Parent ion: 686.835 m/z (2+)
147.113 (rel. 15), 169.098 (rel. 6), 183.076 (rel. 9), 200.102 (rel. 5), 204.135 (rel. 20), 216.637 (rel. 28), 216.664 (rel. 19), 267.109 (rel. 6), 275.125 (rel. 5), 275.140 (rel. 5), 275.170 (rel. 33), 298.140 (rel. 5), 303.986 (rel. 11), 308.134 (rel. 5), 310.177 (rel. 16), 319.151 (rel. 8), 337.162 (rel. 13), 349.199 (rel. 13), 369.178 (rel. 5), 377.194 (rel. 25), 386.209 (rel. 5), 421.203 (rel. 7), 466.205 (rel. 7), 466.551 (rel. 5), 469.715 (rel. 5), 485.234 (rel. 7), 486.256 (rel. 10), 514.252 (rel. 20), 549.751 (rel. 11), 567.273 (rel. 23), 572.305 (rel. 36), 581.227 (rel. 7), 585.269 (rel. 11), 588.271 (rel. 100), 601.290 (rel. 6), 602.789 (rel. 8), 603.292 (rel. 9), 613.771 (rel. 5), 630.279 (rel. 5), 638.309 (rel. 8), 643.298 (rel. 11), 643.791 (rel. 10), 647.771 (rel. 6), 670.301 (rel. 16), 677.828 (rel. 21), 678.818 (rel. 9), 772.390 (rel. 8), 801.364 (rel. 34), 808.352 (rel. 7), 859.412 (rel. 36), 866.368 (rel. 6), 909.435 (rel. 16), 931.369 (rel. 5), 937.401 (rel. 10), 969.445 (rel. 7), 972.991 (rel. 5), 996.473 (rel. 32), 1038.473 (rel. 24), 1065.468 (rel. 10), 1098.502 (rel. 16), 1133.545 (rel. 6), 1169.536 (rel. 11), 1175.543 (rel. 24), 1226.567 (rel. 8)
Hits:
- PAAHHSAEPAEAGK (99%)
Modified residues: none
Molecular formula: C58H89N19O20
Theoretical neutral mass: 1371.6531 Da
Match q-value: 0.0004
Protein match: Methyl-CpG-binding protein 2 (MECP2, A0AAA9TXS8)
Position in protein: 104-117
Species: Bos taurus
Observed mass: 1371.655 Da
Order taken from the database: A7-E8, P9-A10
Fragment ions: y1 = 147.113; y2 = 204.135; y3 = 275.170; y6 = 572.305; y8 = 772.390; y9 = 859.412; y10 = 996.473; y11 = 1133.545; y11²⁺ = 567.273; y12²⁺ = 602.789; y13²⁺ = 638.309; b2 = 169.098; b4 = 377.194; b5 = 514.252; b6 = 601.290; b8 = 801.364; b10 = 969.445; b10²⁺ = 485.234; b11 = 1098.502; b11²⁺ = 549.751; b12 = 1169.536; b12²⁺ = 585.269; b13 = 1226.567; b13²⁺ = 613.771; y4-H2O = 386.209; y9-H2O²⁺ = 421.203; a4 = 349.199; a5 = 486.256; parent-H2O²⁺ = 677.828; internal-HH = 275.125; internal-AEP = 298.140; internal-AEPA = 369.178; y12²⁺+i = 603.292

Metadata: Sample species: Bos taurus. Recorded for this sample: material: testes parenchyma. Digest: trypsin. Instrument: Q Exactive (fragmentation by HCD).